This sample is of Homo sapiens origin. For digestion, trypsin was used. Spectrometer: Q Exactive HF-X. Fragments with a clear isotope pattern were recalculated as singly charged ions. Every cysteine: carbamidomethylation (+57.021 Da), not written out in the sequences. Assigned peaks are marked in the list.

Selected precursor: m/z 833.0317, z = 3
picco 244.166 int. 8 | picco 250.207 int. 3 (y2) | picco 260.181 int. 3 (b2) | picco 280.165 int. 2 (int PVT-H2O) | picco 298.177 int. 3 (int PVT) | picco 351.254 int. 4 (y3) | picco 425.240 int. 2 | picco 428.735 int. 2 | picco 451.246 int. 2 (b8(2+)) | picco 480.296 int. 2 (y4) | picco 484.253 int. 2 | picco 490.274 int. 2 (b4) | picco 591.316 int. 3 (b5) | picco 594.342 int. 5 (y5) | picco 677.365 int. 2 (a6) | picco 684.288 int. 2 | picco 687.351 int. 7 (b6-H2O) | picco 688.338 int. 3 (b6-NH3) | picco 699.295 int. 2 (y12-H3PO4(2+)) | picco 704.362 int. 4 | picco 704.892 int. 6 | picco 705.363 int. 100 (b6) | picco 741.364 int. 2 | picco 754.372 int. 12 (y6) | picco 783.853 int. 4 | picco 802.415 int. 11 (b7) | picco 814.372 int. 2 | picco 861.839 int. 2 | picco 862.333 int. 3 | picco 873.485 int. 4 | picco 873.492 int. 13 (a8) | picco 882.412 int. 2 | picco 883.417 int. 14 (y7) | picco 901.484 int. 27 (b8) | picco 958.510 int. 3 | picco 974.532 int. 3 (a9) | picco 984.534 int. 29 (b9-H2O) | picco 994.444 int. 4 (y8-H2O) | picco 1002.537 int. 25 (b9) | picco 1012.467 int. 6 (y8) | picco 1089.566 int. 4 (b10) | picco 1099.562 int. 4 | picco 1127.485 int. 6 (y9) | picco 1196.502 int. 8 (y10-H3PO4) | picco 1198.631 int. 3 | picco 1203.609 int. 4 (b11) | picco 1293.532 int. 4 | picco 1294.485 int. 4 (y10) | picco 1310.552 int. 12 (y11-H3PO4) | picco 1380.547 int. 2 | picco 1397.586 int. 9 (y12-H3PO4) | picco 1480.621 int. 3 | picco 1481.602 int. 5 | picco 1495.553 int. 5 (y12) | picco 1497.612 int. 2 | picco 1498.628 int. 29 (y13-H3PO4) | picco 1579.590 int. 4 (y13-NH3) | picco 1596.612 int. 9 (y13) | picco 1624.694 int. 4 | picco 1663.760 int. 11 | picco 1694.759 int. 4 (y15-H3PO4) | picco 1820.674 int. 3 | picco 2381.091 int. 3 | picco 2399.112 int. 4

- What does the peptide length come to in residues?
  21 residues in total.

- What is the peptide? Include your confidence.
  R[Label:13C(6)]PTETNPVTSNS[Phospho]DEECNETVK[Label:2H(4)], 99%

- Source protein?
  Transcriptional regulator ATRX (ATRX, P46100), residues 666 to 686.

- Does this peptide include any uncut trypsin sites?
  No missed sites.